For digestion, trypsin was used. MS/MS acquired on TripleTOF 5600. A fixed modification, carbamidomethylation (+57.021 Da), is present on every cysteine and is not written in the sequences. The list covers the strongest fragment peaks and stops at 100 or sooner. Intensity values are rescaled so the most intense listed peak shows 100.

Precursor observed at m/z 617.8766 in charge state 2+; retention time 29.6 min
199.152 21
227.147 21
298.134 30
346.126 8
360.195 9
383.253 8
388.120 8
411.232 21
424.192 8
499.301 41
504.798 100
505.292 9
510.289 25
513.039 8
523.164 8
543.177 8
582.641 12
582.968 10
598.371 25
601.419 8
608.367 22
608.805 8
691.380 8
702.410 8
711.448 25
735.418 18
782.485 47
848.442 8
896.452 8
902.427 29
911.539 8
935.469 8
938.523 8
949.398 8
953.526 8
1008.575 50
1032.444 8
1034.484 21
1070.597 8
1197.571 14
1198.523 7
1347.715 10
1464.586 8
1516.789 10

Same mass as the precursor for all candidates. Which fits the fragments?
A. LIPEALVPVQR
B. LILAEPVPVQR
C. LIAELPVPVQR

The answer is A.

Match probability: 99%
What each peak is: 411.232 [IPEA internal]; 499.301 [y_4]; 504.798 [y_9²⁺]; 505.292 [y_9²⁺ iso1]; 510.289 [PEALV internal]; 598.371 [y_5]; 711.448 [y_6]; 782.485 [y_7]; 911.539 [y_8]; 1008.575 [y_9]